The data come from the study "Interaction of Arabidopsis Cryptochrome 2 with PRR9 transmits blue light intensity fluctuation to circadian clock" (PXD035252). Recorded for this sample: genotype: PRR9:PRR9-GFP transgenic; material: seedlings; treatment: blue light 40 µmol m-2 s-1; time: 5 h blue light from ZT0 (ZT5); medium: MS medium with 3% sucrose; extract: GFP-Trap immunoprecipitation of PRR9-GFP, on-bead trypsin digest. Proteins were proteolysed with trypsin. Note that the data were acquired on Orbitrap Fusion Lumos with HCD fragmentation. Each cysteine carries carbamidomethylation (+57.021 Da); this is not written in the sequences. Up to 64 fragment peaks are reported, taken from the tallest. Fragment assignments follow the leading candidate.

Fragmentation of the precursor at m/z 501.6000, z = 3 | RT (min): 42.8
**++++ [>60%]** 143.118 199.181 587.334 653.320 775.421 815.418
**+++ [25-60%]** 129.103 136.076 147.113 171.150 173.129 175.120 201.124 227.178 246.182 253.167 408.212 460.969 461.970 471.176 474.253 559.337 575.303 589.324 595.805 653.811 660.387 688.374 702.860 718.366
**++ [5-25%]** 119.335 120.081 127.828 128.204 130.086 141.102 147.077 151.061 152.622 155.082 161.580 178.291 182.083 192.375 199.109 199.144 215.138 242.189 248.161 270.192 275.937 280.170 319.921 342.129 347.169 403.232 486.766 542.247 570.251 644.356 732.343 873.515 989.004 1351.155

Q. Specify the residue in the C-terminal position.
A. Residue: lysine (K).

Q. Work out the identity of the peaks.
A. y1 +K (147.113), y2 +V (246.182), y3++ +V (173.129), y5 +DE (589.324), y6 +E (718.366), y7 +P (815.418), y7++ (408.212), b2 +IR (270.192), b5 +PGY (587.334), b6 +T (688.374), y1-H2O (129.103), y1-NH3 (130.086), b2-NH3 (253.167), b3-H2O++ (175.120), a5 (559.337), a6 (660.387), int. PED (342.129), int. PEDE (471.176), Y immonium (136.076)

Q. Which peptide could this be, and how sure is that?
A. IRPGYTPEDEVVK, confident

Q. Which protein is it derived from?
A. Partner of Y14 and mago (PYM, Q9LPZ4), residues 42 to 54.

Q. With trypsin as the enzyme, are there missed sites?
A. No missed sites.